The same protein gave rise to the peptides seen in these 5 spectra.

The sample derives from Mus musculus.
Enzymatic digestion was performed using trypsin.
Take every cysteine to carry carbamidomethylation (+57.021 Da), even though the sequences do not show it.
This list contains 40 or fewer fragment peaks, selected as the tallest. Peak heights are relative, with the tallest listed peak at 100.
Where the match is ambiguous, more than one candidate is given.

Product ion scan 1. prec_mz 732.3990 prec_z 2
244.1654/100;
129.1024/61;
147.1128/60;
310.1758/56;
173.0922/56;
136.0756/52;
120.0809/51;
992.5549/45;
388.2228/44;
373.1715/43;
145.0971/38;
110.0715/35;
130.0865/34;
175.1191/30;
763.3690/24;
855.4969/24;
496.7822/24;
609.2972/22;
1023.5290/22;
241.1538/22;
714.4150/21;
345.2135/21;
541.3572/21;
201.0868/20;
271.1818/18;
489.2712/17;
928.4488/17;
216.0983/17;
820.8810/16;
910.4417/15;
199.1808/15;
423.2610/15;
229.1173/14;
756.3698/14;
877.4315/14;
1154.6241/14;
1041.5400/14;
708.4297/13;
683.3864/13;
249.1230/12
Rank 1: TAEAVHFATLLYK, 99%
Peak annotations:
244.1654/100 (?);
129.1024/61 (y1-18);
147.1128/60 (y1);
310.1758/56 (y2);
173.0922/56 (b2);
136.0756/52 (imm. Y);
120.0809/51 (imm. F);
992.5549/45 (y8);
388.2228/44 (?);
373.1715/43 (b4);
145.0971/38 (a2);
110.0715/35 (imm. H);
130.0865/34 (y1-17);
175.1191/30 (?);
763.3690/24 (?);
855.4969/24 (y7);
496.7822/24 (y8(2+));
609.2972/22 (b6);
1023.5290/22 (b10-18);
241.1538/22 (?);
714.4150/21 (?);
345.2135/21 (?);
541.3572/21 (?);
201.0868/20 (AE internal);
271.1818/18 (?);
489.2712/17 (?);
928.4488/17 (b9);
216.0983/17 (?);
820.8810/16 (?);
910.4417/15 (b9-18);
199.1808/15 (?);
423.2610/15 (y3);
229.1173/14 (?);
756.3698/14 (b7);
877.4315/14 (?);
1154.6241/14 (b11);
1041.5400/14 (b10);
708.4297/13 (y6);
683.3864/13 (?);
249.1230/12 (?)

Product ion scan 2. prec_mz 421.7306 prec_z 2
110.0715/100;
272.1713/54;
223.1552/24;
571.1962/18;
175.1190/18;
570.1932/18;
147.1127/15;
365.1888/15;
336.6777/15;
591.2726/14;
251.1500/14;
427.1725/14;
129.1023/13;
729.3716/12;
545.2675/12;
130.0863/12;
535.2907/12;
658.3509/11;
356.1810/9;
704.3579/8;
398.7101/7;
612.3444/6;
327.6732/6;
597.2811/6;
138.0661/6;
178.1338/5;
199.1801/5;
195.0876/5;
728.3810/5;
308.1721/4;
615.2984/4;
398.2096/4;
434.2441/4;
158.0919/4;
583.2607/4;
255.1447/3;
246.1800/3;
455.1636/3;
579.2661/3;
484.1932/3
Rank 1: IGHTGMVK, 99%
Peak annotations:
110.0715/100 (imm. H);
272.1713/54 (?);
223.1552/24 (?);
571.1962/18 (?);
175.1190/18 (?);
570.1932/18 (?);
147.1127/15 (y1);
365.1888/15 (y7(2+));
336.6777/15 (y6(2+));
591.2726/14 (?);
251.1500/14 (?);
427.1725/14 (HTGM internal);
129.1023/13 (y1-18);
729.3716/12 (y7);
545.2675/12 (?);
130.0863/12 (y1-17);
535.2907/12 (y5);
658.3509/11 (?);
356.1810/9 (y7-18(2+));
704.3579/8 (?);
398.7101/7 (?);
612.3444/6 (?);
327.6732/6 (y6-18(2+));
597.2811/6 (b6);
138.0661/6 (?);
178.1338/5 (?);
199.1801/5 (?);
195.0876/5 (GH internal);
728.3810/5 (?);
308.1721/4 (b3);
615.2984/4 (?);
398.2096/4 (?);
434.2441/4 (y4);
158.0919/4 (?);
583.2607/4 (?);
255.1447/3 (?);
246.1800/3 (y2);
455.1636/3 (?);
579.2661/3 (b6-18);
484.1932/3 (?)

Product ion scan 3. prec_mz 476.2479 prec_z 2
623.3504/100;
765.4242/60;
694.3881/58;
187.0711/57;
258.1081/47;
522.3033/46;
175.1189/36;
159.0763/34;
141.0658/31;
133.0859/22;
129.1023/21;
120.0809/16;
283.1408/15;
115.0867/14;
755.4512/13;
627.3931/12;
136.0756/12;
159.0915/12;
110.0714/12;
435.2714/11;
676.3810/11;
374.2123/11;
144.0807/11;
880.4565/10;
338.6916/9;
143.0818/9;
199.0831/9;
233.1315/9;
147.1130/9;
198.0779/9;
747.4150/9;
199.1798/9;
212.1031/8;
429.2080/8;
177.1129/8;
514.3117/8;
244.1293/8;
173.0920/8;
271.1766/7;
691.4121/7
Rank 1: ADAATSFLR, 99%
Peak annotations:
623.3504/100 (y5);
765.4242/60 (y7);
694.3881/58 (y6);
187.0711/57 (b2);
258.1081/47 (b3);
522.3033/46 (y4);
175.1189/36 (y1);
159.0763/34 (a2);
141.0658/31 (?);
133.0859/22 (?);
129.1023/21 (?);
120.0809/16 (imm. F);
283.1408/15 (?);
115.0867/14 (AA-28 internal);
755.4512/13 (?);
627.3931/12 (?);
136.0756/12 (?);
159.0915/12 (?);
110.0714/12 (?);
435.2714/11 (y3);
676.3810/11 (y6-18);
374.2123/11 (y7-18(2+));
144.0807/11 (?);
880.4565/10 (y8);
338.6916/9 (y6-18(2+));
143.0818/9 (AA internal);
199.0831/9 (?);
233.1315/9 (?);
147.1130/9 (?);
198.0779/9 (?);
747.4150/9 (y7-18);
199.1798/9 (?);
212.1031/8 (?);
429.2080/8 (?);
177.1129/8 (?);
514.3117/8 (?);
244.1293/8 (AAT internal);
173.0920/8 (AT internal);
271.1766/7 (y2-17);
691.4121/7 (?)

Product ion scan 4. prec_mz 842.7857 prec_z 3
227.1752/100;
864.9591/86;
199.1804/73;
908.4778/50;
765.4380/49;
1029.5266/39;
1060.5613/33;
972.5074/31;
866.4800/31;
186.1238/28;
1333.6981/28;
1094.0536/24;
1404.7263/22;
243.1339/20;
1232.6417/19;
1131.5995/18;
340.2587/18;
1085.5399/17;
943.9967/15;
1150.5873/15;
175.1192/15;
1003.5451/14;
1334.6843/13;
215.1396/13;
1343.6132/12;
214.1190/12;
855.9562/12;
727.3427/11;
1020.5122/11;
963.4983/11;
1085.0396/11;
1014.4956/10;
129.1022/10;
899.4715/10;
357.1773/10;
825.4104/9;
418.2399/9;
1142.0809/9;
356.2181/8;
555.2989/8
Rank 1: LLLENGASPNLATTAGHTPLHTAAR, 99%
Peak annotations:
227.1752/100 (b2);
864.9591/86 (y17(2+));
199.1804/73 (a2);
908.4778/50 (y18(2+));
765.4380/49 (y7);
1029.5266/39 (y21(2+));
1060.5613/33 (y10);
972.5074/31 (y20(2+));
866.4800/31 (y8);
186.1238/28 (?);
1333.6981/28 (y13);
1094.0536/24 (y22(2+));
1404.7263/22 (y14);
243.1339/20 (LE internal);
1232.6417/19 (y12);
1131.5995/18 (y11);
340.2587/18 (b3);
1085.5399/17 (y22-17(2+));
943.9967/15 (y19(2+));
1150.5873/15 (y23(2+));
175.1192/15 (y1);
1003.5451/14 (y9);
1334.6843/13 (?);
215.1396/13 (LE-28 internal);
1343.6132/12 (?);
214.1190/12 (?);
855.9562/12 (y17-18(2+));
727.3427/11 (?);
1020.5122/11 (y21-18(2+));
963.4983/11 (y20-18(2+));
1085.0396/11 (y22-18(2+));
1014.4956/10 (?);
129.1022/10 (?);
899.4715/10 (y18-18(2+));
357.1773/10 (LEN internal);
825.4104/9 (?);
418.2399/9 (y4);
1142.0809/9 (y23-17(2+));
356.2181/8 (LLE internal);
555.2989/8 (y5)

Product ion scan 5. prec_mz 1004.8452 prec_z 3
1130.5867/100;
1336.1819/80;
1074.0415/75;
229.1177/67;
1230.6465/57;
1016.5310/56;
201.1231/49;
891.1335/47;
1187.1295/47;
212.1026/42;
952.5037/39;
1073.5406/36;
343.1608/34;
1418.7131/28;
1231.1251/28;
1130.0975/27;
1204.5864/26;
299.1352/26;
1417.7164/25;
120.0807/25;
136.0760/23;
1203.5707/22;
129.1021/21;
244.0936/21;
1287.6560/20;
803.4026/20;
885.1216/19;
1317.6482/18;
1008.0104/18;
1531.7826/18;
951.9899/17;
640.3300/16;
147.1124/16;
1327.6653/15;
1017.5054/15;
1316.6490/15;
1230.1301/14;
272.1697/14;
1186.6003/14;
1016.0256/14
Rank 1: VENPNSLLDQSTALLTLWVDREGENAK, 99%
Peak annotations:
1130.5867/100 (?);
1336.1819/80 (?);
1074.0415/75 (y19(2+)+i);
229.1177/67 (b2);
1230.6465/57 (?);
1016.5310/56 (?);
201.1231/49 (a2);
891.1335/47 (?);
1187.1295/47 (?);
212.1026/42 (?);
952.5037/39 (?);
1073.5406/36 (y19(2+));
343.1608/34 (b3);
1418.7131/28 (y12+i);
1231.1251/28 (?);
1130.0975/27 (y20(2+));
1204.5864/26 (?);
299.1352/26 (PNS internal);
1417.7164/25 (y12);
120.0807/25 (?);
136.0760/23 (?);
1203.5707/22 (y10);
129.1021/21 (y1-18);
244.0936/21 (?);
1287.6560/20 (?);
803.4026/20 (y7);
885.1216/19 (?);
1317.6482/18 (y11+i);
1008.0104/18 (?);
1531.7826/18 (?);
951.9899/17 (y17(2+));
640.3300/16 (PNSLLD internal);
147.1124/16 (y1);
1327.6653/15 (?);
1017.5054/15 (y9);
1316.6490/15 (y11);
1230.1301/14 (y22(2+));
272.1697/14 (?);
1186.6003/14 (?);
1016.0256/14 (y18(2+))

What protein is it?
Ankyrin-1 (Ank1, Q02357).